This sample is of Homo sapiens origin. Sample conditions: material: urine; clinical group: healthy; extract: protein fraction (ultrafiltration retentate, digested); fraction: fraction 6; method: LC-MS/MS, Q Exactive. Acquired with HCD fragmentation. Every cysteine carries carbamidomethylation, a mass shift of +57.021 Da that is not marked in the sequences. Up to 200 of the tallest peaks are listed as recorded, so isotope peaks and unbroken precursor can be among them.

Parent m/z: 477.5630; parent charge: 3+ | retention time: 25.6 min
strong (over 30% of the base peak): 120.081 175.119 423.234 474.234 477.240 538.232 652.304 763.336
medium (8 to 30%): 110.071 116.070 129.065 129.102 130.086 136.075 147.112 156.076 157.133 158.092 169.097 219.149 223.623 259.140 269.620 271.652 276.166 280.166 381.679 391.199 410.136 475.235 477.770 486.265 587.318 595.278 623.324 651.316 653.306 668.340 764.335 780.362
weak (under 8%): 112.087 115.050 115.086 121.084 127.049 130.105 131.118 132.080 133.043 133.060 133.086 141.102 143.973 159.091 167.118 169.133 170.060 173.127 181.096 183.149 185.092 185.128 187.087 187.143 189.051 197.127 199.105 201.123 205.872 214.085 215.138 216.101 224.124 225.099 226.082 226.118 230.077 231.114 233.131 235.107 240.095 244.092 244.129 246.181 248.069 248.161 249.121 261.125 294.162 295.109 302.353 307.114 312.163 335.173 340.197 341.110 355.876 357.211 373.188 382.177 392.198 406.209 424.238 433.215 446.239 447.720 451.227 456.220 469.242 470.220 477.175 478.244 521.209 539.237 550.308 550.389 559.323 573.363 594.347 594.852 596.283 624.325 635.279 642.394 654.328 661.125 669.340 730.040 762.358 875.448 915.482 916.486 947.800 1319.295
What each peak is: 175.12 = y1 +R; 276.17 = y2 +T; 423.23 = y3 +F; 595.28 = y5 +GD; 652.30 = y6 +G; 780.36 = y7 +Q; 244.13 = b2 +KD; 391.20 = b3 +F; 538.23 = b4 +M(ox); 269.62 = b4(2+); 651.32 = b5 +I; 158.09 = y1-NH3; 259.14 = y2-NH3; 406.21 = y3-NH3; 635.28 = y6-NH3; 763.34 = y7-NH3; 226.12 = b2-H2O; 373.19 = b3-H2O; 474.23 = b4-CH4SO; 521.21 = b4-NH3; 587.32 = b5-CH4SO; 381.68 = b6-NH3(2+); 623.32 = a5; 115.05 = GG internal; 230.08 = GGD internal; 231.11 = FT-H2O internal; 233.13 = M(ox)I-CO internal; 249.12 = FT internal; 261.13 = M(ox)I internal; 295.11 = FM(ox) internal; 410.14 = DFM(ox) internal; 112.09 = immonium R-NH3; 120.08 = immonium F; 121.08 = immonium F M+1; 382.18 = b6-NH3(2+) M+1; 392.20 = b3 M+1; 424.24 = y3 M+1; 475.24 = b4-CH4SO M+1; 539.24 = b4 M+1; 596.28 = y5 M+1; 624.33 = a5 M+1; 653.31 = y6 M+1; 764.34 = y7-NH3 M+1
ID: KDFM(ox)IQGGDFTR
Posterior probability: 99%
Elemental formula: C62H95N17O20S | Error: +0.8 ppm | Intensity explained: 55% | Bond coverage: 9 of 11 | Source protein: Peptidyl-prolyl cis-trans isomerase B (PPIB, P23284) | Location: 98-109 | Organism: Homo sapiens | Residues whose order the peaks leave open: K1-D2, G8-D9